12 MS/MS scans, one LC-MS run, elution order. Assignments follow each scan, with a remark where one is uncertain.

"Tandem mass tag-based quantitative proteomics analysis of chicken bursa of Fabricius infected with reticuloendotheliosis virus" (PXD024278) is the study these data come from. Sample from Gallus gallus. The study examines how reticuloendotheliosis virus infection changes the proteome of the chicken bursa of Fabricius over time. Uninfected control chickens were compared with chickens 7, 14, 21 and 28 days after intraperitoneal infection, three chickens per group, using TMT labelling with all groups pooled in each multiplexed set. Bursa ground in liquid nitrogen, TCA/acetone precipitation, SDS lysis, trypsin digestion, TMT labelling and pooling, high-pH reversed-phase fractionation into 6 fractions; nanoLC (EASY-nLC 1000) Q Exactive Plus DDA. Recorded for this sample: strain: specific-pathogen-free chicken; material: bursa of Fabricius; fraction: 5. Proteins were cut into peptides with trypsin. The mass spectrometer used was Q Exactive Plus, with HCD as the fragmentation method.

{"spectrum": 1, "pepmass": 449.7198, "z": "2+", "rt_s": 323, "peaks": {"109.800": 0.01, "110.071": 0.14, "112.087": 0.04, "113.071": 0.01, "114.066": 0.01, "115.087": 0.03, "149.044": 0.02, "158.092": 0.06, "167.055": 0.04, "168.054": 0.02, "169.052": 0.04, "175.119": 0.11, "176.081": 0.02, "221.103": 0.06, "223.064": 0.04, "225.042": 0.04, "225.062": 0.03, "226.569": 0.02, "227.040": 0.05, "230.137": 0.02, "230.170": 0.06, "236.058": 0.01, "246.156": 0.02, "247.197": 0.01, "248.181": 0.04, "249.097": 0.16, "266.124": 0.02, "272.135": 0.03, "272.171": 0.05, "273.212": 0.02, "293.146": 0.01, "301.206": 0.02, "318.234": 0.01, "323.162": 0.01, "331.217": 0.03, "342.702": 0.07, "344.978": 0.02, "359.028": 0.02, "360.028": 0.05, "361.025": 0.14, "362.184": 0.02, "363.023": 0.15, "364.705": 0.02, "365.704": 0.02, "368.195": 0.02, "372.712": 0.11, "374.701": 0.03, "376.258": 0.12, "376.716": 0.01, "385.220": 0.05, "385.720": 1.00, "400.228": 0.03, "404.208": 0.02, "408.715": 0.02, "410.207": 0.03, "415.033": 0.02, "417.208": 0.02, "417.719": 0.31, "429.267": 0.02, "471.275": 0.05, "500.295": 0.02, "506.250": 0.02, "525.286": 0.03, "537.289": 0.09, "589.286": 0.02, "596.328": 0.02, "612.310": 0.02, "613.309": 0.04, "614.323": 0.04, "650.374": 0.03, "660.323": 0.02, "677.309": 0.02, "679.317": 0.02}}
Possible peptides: no reliable match

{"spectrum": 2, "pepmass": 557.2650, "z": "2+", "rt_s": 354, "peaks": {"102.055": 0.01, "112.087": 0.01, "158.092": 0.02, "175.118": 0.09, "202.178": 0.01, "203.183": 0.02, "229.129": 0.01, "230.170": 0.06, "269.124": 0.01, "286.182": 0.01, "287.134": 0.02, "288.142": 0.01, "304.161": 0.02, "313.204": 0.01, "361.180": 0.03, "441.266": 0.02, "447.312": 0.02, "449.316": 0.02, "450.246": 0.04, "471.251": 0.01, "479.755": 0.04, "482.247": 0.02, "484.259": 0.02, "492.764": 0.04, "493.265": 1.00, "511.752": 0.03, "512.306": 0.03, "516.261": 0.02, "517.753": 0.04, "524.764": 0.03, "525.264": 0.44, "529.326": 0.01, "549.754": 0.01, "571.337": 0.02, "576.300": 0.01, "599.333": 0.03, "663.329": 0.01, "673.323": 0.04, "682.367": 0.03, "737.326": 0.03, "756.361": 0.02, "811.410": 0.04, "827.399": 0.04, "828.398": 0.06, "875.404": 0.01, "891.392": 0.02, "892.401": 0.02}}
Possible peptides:
1. [+229.1629]-M[+15.9949]GAASM[+15.9949]ER - 0.85
2. another sequence or form - 0.15
PTMs: a TMT 6/10/11-plex tag on the N-terminus, oxidation on M1 and oxidation on M6
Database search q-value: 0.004
What each peak is: immonium E (102.055); immonium R-NH3 (112.087); y1-NH3 (158.092); y1 (175.118); whole tag (230.170); y2-NH3 (287.134); y2 (304.161); b3-CH4SO (441.266); p-CH4SO++ (525.264); b4 (576.300); b5-CH4SO (599.333); b5 (663.329); y7-CH4SO (673.323); y7 (737.326)

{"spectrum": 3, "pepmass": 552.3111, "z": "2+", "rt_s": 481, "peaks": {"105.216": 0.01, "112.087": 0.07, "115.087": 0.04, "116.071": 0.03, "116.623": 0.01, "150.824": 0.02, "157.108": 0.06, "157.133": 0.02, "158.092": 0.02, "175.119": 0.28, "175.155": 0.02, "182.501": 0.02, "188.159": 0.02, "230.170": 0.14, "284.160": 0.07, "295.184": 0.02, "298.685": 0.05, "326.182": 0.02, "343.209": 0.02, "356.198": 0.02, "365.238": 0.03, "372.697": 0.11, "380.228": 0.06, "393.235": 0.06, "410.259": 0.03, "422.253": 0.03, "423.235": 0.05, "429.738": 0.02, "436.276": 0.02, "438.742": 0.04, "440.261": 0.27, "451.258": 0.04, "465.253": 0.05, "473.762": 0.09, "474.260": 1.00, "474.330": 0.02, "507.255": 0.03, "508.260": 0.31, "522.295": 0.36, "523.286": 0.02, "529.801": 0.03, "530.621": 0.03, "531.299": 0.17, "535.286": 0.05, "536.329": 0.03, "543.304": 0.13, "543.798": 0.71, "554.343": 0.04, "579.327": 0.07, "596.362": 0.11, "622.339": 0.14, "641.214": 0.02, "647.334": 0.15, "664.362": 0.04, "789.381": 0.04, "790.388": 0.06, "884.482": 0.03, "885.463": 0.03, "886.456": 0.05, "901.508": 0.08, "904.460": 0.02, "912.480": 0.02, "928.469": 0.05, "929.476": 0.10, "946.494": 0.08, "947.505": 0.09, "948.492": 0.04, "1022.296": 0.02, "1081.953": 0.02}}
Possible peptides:
1. [+229.1629]-YDRPPAR - 0.90
PTMs: a TMT 6/10/11-plex tag on the N-terminus
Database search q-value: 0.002
What each peak is: immonium R-NH3 (112.087); y1-H2O (157.108); y1-NH3 (158.092); y1 (175.119); whole tag (230.170); y5++ (298.685); y3-NH3 (326.182); y3 (343.209); y6++ (356.198); a1 (365.238); b4-NH3++ (372.697); b1 (393.235); y4-H2O (422.253); y4-NH3 (423.235); b5++ (429.738); y4 (440.261); b6++ (465.253); b2 (508.260); p-H2O++ (543.304); p-NH3++ (543.798); y5 (596.362); b3-NH3 (647.334); b3 (664.362); b6-NH3 (912.480)

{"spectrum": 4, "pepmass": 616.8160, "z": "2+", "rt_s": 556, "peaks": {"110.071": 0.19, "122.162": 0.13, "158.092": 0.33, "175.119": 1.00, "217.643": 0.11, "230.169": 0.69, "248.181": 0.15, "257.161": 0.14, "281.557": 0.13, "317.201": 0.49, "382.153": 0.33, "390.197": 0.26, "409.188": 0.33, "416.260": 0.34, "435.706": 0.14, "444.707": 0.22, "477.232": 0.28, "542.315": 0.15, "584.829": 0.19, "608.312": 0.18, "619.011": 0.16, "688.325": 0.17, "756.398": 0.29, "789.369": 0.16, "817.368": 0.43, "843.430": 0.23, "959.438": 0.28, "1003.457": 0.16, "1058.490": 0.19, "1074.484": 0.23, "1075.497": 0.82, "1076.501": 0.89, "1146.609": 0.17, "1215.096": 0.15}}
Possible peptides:
1. [+229.1629]-C[+57.0215]SPNEAAVR - 0.95
PTMs: a TMT 6/10/11-plex tag on the N-terminus and carbamidomethylation on C1
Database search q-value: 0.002
What each peak is: y1-NH3 (158.092); y1 (175.119); whole tag (230.169); y2-NH3 (257.161); b1 (390.197); y4 (416.260); b2 (477.232); b4 (688.325); y7 (756.398); a5 (789.369); b5 (817.368); y8 (843.430); b7 (959.438)

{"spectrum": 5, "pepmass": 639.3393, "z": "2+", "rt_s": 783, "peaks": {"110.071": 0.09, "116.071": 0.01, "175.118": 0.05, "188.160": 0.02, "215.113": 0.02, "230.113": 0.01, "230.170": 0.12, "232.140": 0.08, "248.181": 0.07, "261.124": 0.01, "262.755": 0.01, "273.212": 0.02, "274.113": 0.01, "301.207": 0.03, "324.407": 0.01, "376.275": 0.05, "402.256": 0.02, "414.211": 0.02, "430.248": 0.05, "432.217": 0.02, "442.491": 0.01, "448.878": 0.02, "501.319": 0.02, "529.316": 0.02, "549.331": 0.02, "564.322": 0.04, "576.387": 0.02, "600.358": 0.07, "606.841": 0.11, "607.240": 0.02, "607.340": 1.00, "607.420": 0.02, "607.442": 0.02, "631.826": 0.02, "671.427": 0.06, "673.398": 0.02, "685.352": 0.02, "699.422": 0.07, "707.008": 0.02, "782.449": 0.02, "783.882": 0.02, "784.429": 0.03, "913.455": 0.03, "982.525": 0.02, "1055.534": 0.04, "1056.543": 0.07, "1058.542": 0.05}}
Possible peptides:
1. [+229.1629]-AEVAVM[+15.9949]AEGR - 0.98
PTMs: a TMT 6/10/11-plex tag on the N-terminus and oxidation on M6
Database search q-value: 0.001
What each peak is: y1 (175.118); y2-NH3 (215.113); whole tag (230.170); y2 (232.140); a1 (273.212); b1 (301.207); a2 (402.256); y4-H2O (414.211); b2 (430.248); y4 (432.217); a3 (501.319); b3 (529.316); b4 (600.358); p-CH4SO++ (607.340); a5 (671.427); b5 (699.422); y8-CH4SO (784.429)

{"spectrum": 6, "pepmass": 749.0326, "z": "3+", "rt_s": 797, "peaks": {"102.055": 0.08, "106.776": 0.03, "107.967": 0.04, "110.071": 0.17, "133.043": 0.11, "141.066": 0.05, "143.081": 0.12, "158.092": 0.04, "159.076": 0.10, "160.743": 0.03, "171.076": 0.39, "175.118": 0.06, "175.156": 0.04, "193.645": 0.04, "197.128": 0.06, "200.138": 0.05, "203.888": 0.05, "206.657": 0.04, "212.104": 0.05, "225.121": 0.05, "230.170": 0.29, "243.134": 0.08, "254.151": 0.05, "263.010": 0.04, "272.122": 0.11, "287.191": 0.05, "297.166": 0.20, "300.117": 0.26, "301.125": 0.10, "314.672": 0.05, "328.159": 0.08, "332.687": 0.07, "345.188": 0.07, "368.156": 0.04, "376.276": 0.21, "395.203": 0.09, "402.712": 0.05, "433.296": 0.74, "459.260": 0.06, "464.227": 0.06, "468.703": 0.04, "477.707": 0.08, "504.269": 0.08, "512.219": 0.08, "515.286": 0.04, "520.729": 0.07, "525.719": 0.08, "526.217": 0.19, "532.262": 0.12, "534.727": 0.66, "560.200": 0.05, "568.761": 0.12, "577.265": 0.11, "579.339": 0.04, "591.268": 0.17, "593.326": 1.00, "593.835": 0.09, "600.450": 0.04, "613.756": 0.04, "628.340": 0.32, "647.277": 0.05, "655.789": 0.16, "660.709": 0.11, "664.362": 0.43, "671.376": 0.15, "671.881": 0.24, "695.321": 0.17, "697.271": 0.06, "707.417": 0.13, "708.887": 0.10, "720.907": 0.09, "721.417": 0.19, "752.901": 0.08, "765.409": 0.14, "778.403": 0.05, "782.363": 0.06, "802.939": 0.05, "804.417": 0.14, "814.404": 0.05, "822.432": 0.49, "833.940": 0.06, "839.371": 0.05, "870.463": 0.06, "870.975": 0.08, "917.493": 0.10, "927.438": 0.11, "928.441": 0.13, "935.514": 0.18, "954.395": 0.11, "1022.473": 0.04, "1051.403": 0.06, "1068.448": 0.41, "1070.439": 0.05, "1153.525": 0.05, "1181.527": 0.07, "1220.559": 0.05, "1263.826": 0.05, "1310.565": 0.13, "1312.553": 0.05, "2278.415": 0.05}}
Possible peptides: unassigned

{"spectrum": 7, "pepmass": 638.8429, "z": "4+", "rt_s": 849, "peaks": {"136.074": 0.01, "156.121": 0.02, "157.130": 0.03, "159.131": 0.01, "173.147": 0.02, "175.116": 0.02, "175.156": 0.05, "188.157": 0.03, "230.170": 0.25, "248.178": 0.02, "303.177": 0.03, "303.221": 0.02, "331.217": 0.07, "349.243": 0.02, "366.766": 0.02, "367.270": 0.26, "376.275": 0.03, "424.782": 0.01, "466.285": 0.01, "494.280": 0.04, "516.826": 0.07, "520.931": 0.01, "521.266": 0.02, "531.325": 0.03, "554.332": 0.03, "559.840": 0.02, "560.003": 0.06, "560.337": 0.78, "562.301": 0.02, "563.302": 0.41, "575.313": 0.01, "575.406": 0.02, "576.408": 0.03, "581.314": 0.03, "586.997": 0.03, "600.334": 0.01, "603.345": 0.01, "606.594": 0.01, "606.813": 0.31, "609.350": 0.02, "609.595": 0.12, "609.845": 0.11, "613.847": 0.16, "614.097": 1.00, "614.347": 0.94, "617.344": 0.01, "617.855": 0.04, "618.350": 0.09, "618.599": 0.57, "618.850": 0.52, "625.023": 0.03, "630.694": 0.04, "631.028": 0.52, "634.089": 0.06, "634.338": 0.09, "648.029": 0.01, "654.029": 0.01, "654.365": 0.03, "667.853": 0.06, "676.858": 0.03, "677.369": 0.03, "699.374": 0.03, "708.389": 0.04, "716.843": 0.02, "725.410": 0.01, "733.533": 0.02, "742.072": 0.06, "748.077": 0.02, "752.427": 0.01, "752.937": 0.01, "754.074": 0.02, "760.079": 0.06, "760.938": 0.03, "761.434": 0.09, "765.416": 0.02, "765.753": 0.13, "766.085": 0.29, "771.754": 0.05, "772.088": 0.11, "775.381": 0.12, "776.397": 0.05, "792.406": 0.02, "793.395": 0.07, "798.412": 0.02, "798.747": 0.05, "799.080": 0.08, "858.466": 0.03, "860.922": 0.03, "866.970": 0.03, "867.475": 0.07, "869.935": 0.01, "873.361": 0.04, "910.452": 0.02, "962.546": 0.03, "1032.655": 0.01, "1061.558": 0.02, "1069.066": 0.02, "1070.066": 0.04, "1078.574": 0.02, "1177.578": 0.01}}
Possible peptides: no reliable match

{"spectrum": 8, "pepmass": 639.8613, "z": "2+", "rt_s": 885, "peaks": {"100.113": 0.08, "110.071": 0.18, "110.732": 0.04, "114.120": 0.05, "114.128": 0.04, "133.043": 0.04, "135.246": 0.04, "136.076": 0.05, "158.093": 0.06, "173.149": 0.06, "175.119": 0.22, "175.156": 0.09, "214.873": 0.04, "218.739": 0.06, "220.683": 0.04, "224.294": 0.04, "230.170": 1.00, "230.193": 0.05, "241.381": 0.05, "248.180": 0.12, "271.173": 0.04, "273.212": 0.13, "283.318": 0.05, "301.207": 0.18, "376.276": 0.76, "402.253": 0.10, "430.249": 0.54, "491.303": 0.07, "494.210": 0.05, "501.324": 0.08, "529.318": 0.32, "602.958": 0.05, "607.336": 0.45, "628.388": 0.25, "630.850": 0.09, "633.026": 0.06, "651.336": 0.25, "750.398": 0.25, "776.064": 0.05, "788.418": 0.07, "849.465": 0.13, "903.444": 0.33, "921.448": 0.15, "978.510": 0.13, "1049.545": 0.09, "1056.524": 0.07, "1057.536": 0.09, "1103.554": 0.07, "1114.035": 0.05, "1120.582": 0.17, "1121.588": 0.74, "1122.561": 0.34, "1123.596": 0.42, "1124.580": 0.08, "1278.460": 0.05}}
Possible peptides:
1. [+229.1629]-AEVVC[+57.0215]DK[+229.1629] - 0.95
PTMs: a TMT 6/10/11-plex tag on the N-terminus, carbamidomethylation on C5 and a TMT 6/10/11-plex tag on K7
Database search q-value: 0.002
What each peak is: immonium C(cam) (133.043); whole tag (230.170); a1 (273.212); b1 (301.207); y1 (376.276); a2 (402.253); b2 (430.249); y2 (491.303); a3 (501.324); b3 (529.318); b4 (628.388); p-H2O++ (630.850); y3 (651.336); y4 (750.398); b5 (788.418); y5 (849.465); b6 (903.444); y6 (978.510)

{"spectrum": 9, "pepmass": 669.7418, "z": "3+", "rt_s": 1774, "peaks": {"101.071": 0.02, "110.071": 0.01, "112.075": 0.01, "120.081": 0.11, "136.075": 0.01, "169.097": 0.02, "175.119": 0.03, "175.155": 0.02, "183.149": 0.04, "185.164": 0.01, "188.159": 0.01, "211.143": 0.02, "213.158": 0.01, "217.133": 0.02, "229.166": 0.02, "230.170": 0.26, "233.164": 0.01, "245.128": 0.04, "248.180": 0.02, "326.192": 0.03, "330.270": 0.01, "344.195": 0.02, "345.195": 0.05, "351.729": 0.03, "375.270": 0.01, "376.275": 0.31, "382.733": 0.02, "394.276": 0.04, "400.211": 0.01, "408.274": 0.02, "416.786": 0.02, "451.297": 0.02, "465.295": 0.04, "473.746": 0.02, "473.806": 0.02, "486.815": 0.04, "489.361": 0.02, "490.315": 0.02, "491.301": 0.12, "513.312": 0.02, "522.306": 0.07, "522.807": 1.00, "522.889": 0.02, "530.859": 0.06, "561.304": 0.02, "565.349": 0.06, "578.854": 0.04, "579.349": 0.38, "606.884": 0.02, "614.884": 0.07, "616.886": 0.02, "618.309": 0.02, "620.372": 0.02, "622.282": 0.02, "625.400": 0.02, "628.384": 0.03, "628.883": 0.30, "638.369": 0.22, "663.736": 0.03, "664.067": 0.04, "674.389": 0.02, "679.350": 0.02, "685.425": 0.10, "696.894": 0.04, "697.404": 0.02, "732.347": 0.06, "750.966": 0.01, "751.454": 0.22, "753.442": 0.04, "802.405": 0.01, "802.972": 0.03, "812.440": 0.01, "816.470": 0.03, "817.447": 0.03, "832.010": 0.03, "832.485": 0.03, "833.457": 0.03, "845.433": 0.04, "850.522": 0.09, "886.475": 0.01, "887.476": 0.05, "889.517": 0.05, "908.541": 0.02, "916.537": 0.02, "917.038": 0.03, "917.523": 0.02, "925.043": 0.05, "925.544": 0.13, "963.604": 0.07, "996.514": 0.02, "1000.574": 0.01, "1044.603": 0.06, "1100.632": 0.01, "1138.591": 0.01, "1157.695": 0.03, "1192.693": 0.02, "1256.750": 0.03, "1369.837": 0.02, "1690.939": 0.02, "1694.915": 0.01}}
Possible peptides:
1. [+229.1629]-DK[+229.1629]LNNLVLFDK[+229.1629] picked at isotope +1 - 0.90
PTMs: a TMT 6/10/11-plex tag on the N-terminus, a TMT 6/10/11-plex tag on K2 and a TMT 6/10/11-plex tag on K11
What each peak is: immonium F (120.081); whole tag (230.170); b1 (345.195); b2++ (351.729); y1 (376.275); b3++ (408.274); b4++ (465.295); y2 (491.301); b5-H2O++ (513.312); b6++ (578.854); b7++ (628.384); b7++ iso1 (628.883); y3 (638.369); p-NH3+++ (663.736); p-NH3+++ iso1 (664.067); b2-NH3 (685.425); y4 (751.454); y5 (850.522); y6 (963.604)

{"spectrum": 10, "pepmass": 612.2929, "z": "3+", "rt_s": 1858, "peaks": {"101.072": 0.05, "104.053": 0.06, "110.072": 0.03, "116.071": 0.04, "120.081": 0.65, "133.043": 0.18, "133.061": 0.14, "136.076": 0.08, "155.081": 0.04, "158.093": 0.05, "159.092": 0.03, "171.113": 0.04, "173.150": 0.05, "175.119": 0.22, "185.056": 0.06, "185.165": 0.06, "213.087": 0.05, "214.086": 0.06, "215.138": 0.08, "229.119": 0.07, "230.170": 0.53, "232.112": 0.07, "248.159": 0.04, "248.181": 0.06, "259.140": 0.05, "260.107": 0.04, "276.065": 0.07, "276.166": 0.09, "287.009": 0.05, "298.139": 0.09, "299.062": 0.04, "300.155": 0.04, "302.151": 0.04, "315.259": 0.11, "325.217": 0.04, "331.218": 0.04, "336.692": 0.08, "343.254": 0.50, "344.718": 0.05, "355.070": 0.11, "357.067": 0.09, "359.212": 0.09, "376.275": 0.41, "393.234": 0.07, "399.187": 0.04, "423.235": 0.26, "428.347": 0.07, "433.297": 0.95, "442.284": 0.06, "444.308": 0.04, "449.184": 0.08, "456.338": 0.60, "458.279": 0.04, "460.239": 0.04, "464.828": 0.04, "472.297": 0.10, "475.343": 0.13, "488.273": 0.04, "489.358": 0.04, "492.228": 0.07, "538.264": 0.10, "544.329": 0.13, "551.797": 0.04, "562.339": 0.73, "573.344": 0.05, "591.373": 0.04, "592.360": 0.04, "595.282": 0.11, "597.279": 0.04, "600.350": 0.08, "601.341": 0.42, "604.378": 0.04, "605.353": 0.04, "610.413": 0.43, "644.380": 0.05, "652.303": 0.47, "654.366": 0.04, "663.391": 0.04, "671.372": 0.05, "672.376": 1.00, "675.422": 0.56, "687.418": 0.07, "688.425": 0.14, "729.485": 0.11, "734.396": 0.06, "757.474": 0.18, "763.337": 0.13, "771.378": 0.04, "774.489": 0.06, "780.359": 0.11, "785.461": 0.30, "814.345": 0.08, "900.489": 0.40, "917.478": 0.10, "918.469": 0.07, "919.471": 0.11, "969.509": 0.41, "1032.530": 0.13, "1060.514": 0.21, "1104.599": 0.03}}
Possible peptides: unidentified

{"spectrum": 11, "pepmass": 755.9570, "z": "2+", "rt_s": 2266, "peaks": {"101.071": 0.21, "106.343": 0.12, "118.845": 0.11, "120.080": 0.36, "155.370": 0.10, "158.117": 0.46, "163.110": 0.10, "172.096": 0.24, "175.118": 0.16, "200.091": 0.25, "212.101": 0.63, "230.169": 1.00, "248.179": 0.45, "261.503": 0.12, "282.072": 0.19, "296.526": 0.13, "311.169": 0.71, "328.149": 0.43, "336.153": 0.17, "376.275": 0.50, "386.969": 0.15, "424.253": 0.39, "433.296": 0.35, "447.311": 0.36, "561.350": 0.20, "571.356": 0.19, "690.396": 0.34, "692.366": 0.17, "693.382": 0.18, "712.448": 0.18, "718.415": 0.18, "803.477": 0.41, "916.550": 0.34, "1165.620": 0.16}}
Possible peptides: not identified

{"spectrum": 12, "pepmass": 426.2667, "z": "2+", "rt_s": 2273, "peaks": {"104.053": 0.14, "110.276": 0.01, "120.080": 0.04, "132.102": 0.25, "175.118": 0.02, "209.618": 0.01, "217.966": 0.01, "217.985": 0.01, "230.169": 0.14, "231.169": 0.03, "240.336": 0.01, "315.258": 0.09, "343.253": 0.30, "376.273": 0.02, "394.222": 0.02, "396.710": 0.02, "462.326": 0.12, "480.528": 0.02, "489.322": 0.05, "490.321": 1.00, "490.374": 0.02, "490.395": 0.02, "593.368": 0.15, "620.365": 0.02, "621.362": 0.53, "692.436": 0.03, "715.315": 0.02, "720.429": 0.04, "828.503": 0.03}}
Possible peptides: no confident match